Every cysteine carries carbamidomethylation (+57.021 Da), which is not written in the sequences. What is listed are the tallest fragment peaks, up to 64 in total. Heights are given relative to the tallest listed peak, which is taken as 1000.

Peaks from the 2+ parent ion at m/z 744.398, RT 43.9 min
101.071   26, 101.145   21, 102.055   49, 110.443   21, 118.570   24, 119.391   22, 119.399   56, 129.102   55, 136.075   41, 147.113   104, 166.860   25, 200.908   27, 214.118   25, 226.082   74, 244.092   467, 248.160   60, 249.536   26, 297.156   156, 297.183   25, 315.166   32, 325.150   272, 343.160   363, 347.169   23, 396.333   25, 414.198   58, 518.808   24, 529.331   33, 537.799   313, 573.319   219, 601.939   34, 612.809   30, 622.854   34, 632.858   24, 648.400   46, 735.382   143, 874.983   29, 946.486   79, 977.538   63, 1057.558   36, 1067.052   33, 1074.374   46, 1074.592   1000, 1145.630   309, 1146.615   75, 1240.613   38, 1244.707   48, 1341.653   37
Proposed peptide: ENVAPYERPALTK
Conf.: firm
Modifications: none
Chemical formula: C66H106N18O21
Calculated mass: 1486.7780 Da
Bond coverage: 7 of 12
Precursor neutral mass: 1486.781 Da
What each peak is:
101.071   26 unassigned, 101.145   21 unassigned, 102.055   49 a1, 110.443   21 unassigned, 118.570   24 unassigned, 119.391   22 unassigned, 119.399   56 unassigned, 129.102   55 y1-H2O, 136.075   41 immonium Y, 147.113   104 y1, 166.860   25 unassigned, 200.908   27 unassigned, 214.118   25 int(NV), 226.082   74 b2-H2O, 244.092   467 b2, 248.160   60 y2, 249.536   26 unassigned, 297.156   156 unassigned, 297.183   25 unassigned, 315.166   32 a3, 325.150   272 b3-H2O, 343.160   363 b3, 347.169   23 unassigned, 396.333   25 unassigned, 414.198   58 b4, 518.808   24 unassigned, 529.331   33 y5, 537.799   313 y9++, 573.319   219 y10++, 601.939   34 unassigned, 612.809   30 unassigned, 622.854   34 y11++, 632.858   24 unassigned, 648.400   46 unassigned, 735.382   143 parent-H2O++, 874.983   29 unassigned, 946.486   79 unassigned, 977.538   63 y8, 1057.558   36 y9-NH3, 1067.052   33 unassigned, 1074.374   46 unassigned, 1074.592   1000 y9, 1145.630   309 y10, 1146.615   75 unassigned, 1240.613   38 unassigned, 1244.707   48 y11, 1341.653   37 unassigned

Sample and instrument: The biological material was derived from Marchantia polymorpha. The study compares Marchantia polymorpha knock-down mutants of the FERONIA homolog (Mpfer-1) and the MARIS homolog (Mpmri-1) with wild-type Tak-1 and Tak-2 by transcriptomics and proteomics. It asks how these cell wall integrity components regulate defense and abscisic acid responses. Recorded for this sample: run type: fraction series; material: thallus with rhizoids; pooled conditions: Tak-1, Tak-2, Mpfer-1, Mpmri-1; extract: strong cation exchange fractionation; fraction: SCX fraction 7. The sample was digested using trypsin. Instrument = Q Exactive Plus; fragmentation = HCD.